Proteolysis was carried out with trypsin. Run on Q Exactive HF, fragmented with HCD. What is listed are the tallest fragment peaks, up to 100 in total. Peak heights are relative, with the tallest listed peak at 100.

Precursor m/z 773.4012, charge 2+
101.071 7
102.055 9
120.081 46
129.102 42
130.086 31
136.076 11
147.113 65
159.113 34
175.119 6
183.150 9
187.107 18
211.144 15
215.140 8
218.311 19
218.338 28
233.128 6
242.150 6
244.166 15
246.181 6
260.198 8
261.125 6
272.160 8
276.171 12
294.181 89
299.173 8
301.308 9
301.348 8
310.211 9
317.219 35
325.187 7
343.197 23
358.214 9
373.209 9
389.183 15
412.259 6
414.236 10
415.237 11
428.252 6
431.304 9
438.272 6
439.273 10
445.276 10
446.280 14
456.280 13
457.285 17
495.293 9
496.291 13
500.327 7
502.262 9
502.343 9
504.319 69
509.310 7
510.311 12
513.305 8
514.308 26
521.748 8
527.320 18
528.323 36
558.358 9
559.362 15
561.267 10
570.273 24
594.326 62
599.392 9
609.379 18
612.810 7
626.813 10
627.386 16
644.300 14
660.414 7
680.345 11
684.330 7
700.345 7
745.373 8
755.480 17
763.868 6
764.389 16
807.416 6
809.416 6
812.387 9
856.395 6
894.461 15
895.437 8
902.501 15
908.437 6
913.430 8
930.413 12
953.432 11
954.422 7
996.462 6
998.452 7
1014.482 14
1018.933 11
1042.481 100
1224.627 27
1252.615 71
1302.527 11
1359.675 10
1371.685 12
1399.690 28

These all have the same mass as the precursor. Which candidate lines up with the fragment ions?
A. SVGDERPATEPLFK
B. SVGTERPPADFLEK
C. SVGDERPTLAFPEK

Option A. Compare the matched b and y ions: 18 for A, 6 for B and 10 for C.

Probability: 99%
Fragment ions:
- imm E, 102.055
- imm F, 120.081
- y1-H2O, 129.102
- y1-NH3, 130.086
- y1, 147.113
- a2, 159.113
- internal PL-CO, 183.150
- b2, 187.107
- internal PL, 211.144
- y2-H2O, 276.171
- y2, 294.181
- internal PLF, 358.214
- y4, 504.319
- b10^2, 521.748
- b11-H2O^2, 561.267
- b11^2, 570.273
- y10^2, 594.326
- b12^2, 626.813
- b6, 644.300
- y12^2, 680.345
- b13^2, 700.345
- precursor-H2O^2, 764.389
- b8, 812.387
- b9-H2O, 895.437
- y8, 902.501
- b9, 913.430
- a10, 1014.482
- b10, 1042.481
- a12, 1224.627
- b12, 1252.615
- y12, 1359.675
- a13, 1371.685
- b13, 1399.690